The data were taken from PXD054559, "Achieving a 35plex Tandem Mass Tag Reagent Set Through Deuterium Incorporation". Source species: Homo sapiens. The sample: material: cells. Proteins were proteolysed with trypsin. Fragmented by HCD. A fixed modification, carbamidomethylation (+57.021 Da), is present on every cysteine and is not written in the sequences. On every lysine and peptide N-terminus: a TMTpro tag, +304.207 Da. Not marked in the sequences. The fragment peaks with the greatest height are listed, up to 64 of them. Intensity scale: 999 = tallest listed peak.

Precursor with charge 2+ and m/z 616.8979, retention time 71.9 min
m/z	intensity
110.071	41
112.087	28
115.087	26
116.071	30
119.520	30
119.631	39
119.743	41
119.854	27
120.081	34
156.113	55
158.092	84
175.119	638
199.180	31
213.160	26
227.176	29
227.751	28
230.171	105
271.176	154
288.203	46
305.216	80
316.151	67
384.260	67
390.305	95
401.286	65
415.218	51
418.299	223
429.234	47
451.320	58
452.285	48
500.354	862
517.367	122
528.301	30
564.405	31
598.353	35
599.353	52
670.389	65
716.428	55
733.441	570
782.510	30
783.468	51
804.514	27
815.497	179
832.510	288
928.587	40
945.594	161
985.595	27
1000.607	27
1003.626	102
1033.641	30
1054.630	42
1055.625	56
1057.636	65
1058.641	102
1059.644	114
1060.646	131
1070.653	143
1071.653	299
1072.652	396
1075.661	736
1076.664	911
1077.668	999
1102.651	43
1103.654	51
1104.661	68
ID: IVTDVLLR (prob. 99%)
Modifications: only the fixed ones
Molecular formula: C50[13C]7H102N12[15N]2O15
Calculated mass: 1231.7825 Da
Mass error: -1.0 ppm
Intensity explained: 43%
Bonds covered: 6 of 7
From protein: Bromodomain and WD repeat-containing protein 3 (BRWD3, Q6RI45)
Location: 1233-1240
Organism: Homo sapiens
Neutral mass: 1231.781 Da
Order not fixed by the main ion series: T3-D4
Assigned peaks:
175.119,y1
288.203,y2
401.286,y3
500.354,y4
716.428,y6
815.497,y7
418.299,b1
517.367,b2
733.441,b4
832.510,b5
945.594,b6
158.092,y1-NH3
271.176,y2-NH3
384.260,y3-NH3
598.353,y5-NH3
390.305,a1
804.514,a5
316.151,internal VTD
415.218,internal VTDV
429.234,internal TDVL
112.087,immonium R-NH3
305.216,tag ion